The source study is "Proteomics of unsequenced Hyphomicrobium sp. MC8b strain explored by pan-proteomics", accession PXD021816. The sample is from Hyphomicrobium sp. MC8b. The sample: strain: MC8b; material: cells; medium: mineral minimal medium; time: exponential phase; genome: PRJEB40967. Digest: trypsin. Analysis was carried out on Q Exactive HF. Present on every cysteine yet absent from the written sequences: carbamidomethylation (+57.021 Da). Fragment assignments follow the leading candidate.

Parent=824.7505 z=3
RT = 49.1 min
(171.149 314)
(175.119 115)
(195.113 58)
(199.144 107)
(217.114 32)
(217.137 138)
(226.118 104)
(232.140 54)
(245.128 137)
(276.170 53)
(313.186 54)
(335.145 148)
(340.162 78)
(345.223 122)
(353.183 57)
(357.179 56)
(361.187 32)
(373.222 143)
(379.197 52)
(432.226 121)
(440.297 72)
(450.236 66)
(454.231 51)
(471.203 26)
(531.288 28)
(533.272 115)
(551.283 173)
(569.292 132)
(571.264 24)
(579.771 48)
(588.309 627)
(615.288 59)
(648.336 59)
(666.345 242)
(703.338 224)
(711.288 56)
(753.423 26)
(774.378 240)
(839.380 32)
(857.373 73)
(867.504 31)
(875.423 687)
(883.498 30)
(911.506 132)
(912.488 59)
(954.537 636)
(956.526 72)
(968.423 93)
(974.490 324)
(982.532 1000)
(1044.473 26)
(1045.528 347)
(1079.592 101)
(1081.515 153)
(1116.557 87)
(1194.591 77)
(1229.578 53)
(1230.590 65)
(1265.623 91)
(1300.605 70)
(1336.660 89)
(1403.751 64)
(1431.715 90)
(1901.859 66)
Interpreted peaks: y(1) +R at 175.119 | y(2) +G at 232.140 | y(3) +I at 345.223 | y(5) +GE at 531.288 | y(6) +G at 588.309 | y(7) +D at 703.338 | y(8) +A at 774.378 | y(9) +T at 875.423 | y(10) +V at 974.490 | y(11) +A at 1045.528 | y(12) +A at 1116.557 | y(13) +N at 1230.590 | y(19) at 1901.859 | b(2) +VV at 199.144 | a(2) at 171.149 | int PQN at 340.162 | int GGEI at 357.179 | int PFK at 373.222 | int PQNM at 471.203
Hits:
1. VVPFKPQNMSNNAAVTADGGEIGR (0.99)
Modifications: none
Formula: C105H170N32O35S
Monoisotopic mass: 2471.2227 Da
Mass error: +2.8 ppm
Backbone bonds with an ion: 14 of 23
Neutral mass: 2471.230 Da